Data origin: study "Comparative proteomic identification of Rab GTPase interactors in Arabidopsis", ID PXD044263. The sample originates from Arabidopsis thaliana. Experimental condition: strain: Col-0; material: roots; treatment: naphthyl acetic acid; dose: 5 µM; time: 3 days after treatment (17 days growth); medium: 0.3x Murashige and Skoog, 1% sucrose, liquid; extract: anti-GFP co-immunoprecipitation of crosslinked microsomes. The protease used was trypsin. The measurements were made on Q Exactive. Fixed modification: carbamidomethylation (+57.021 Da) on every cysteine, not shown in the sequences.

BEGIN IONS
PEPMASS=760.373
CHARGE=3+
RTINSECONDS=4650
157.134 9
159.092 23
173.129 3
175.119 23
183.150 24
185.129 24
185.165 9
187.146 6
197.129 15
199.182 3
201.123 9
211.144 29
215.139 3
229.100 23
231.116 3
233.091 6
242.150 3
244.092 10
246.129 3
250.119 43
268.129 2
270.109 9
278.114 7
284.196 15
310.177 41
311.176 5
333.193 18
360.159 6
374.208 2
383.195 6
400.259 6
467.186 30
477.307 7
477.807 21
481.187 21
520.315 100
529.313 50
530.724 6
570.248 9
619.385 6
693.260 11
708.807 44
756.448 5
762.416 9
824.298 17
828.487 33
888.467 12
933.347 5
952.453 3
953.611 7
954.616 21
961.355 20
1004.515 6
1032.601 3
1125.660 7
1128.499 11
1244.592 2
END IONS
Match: NYYHDMHVIQDMLVPLYK 0.99
PTMs: none | Share of listed intensity explained: 38% | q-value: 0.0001 | Protein: Delta(24)-sterol reductase (DIM, Q39085) | Observed mass: 2278.097 Da | Order not shown by the fragments: N1-Y2, Y3-D5, I9-D11, M12-L13, P15-L16, Y17-K18
Labelled peaks: 520.315 y4+, 708.807 b11++, 250.119 a2+, 310.177 y2+, 481.187 b7++, 961.355 b7+, 824.298 b6+, 693.260 b5+, 278.114 b2+, 619.385 y5+, 360.159 internal-DML, 530.724 b8++, 374.208 internal-PLY